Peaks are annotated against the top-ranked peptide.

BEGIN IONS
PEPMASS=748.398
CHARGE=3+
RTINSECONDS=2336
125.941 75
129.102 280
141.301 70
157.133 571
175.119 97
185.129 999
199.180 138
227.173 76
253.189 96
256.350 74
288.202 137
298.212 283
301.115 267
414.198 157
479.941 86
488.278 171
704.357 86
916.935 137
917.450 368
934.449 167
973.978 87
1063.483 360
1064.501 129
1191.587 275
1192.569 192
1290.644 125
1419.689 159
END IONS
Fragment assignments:
157.13	a2
175.12	y1
185.13	b2
199.18	int(LI-CO)
227.17	int(LI)
288.20	y2
298.21	b3
301.12	int(NDA)
414.20	int(INDA)
488.28	y4
704.36	y6
916.94	y16++
934.45	y8
1063.48	y9
1191.59	y10
1290.64	y11
1419.69	y12
Best hit: IALINDALEVKETETDAEIR
Posterior probability: 99%
Molecular formula: C96H163N25O36 | Monoisotopic mass: 2242.1693 Da | Matched intensity: 74% | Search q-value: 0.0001 | Source protein: Thermosome subunit (PFDSM3638_09940, A0A5C0XS07) | Residues: 239-258 | Neutral mass: 2242.172 Da

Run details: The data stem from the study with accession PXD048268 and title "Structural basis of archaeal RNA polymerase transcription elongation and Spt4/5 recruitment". Taxon: Pyrococcus furiosus. Sample details: material: His-tag affinity eluate from cell lysate; genotype: His-tagged rpoD (RNA polymerase subunit D); treatment: pulldown bait: His-tagged RNA polymerase; time: 12 hours growth; medium: half-strength SME with yeast extract, peptone, pyruvate; setting: 95 °C, anaerobic. The peptides come from proteins digested with trypsin. Acquisition instrument: Q Exactive HF.